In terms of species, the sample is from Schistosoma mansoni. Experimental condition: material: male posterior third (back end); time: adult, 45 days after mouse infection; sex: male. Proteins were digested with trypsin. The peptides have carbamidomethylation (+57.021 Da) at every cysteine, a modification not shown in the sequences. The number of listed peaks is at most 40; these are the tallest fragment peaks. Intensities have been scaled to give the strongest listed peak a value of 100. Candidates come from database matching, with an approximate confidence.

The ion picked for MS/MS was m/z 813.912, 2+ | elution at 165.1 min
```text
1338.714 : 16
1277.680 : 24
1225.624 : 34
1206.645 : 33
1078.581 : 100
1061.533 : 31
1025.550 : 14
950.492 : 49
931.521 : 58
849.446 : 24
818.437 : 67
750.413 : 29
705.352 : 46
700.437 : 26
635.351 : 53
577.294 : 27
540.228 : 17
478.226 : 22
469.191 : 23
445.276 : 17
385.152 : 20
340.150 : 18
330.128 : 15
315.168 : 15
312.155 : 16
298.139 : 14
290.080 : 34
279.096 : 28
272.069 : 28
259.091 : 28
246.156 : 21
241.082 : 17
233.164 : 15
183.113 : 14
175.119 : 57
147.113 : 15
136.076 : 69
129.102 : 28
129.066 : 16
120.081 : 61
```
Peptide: YN(deam)AAQFLLQVSSER 0.98
Formula: C72H111N19O24; Explained intensity: 49%; Cleavages seen: 10 of 13; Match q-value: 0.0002; Protein match: Putative gelsolin (A0A3Q0KUI2); Location: 219-232; Residues the ladder does not order: Y1-N2, S11-E13
Labelled peaks:
120.081 imm F
136.076 imm Y
175.119 y1
279.096 b2
315.168 internal QVS
478.226 y4
577.294 y5
705.352 y6
818.437 y7
931.521 y8
1078.581 y9
1206.645 y10
1277.680 y11